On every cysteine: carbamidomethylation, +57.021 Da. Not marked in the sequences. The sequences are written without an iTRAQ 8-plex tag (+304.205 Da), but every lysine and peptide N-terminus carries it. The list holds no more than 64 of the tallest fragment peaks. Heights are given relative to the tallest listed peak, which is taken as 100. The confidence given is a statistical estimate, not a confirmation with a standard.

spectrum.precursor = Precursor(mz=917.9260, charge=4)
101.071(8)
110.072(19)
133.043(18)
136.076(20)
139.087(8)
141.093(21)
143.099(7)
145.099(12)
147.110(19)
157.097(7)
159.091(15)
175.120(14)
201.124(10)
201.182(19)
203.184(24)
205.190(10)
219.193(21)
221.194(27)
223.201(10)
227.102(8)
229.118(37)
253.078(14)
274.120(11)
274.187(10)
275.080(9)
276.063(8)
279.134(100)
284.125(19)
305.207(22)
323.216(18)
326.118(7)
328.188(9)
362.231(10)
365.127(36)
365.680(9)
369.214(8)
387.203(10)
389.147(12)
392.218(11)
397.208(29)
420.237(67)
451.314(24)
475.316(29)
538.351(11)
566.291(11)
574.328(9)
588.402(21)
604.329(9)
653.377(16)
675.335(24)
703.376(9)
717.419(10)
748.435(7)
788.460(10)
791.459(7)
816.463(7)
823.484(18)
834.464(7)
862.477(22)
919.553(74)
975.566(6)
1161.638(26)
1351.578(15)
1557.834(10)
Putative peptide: GIICNINNGLQCNDDLQAPEHCFDYEVR (very likely)
Mods: only the fixed ones
Molecular formula: C147[13C]7H238N45[15N]O52S3
Precursor mass error: -0.3 ppm
Share of listed intensity explained: 18%
From protein: Putative hemocytin (C7M84_019118, A0A3R7P7D5)
Protein positions: 588-615
Organism: Penaeus vannamei
Observed mass: 3667.675 Da
Stretches of unproven order: N7-A18, P19-D24, Y25-E26
Annotation:
101.071(8) [imm Q]
110.072(19) [imm H]
133.043(18) [imm C(cam)]
136.076(20) [imm Y]
139.087(8) [unassigned]
141.093(21) [unassigned]
143.099(7) [unassigned]
145.099(12) [unassigned]
147.110(19) [unassigned]
157.097(7) [unassigned]
159.091(15) [unassigned]
175.120(14) [y1]
201.124(10) [unassigned]
201.182(19) [unassigned]
203.184(24) [unassigned]
205.190(10) [unassigned]
219.193(21) [unassigned]
221.194(27) [unassigned]
223.201(10) [unassigned]
227.102(8) [unassigned]
229.118(37) [unassigned]
253.078(14) [unassigned]
274.120(11) [unassigned]
274.187(10) [y2]
275.080(9) [unassigned]
276.063(8) [unassigned]
279.134(100) [unassigned]
284.125(19) [unassigned]
305.207(22) [unassigned]
323.216(18) [unassigned]
326.118(7) [unassigned]
328.188(9) [unassigned]
362.231(10) [b1]
365.127(36) [unassigned]
365.680(9) [unassigned]
369.214(8) [unassigned]
387.203(10) [unassigned]
389.147(12) [unassigned]
392.218(11) [unassigned]
397.208(29) [unassigned]
420.237(67) [unassigned]
451.314(24) [unassigned]
475.316(29) [b2]
538.351(11) [unassigned]
566.291(11) [y4]
574.328(9) [unassigned]
588.402(21) [b3]
604.329(9) [unassigned]
653.377(16) [unassigned]
675.335(24) [unassigned]
703.376(9) [unassigned]
717.419(10) [unassigned]
748.435(7) [b4]
788.460(10) [unassigned]
791.459(7) [unassigned]
816.463(7) [unassigned]
823.484(18) [unassigned]
834.464(7) [unassigned]
862.477(22) [b5]
919.553(74) [unassigned]
975.566(6) [b6]
1161.638(26) [unassigned]
1351.578(15) [y10]
1557.834(10) [unassigned]

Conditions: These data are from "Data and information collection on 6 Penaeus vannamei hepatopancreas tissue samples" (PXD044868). Sample source (organism): Penaeus vannamei. Conditions of this sample: material: hepatopancreas; treatment: white spot syndrome virus infection; time: 12 h post infection. Protease used: trypsin. Instrument of acquisition: Q Exactive HF.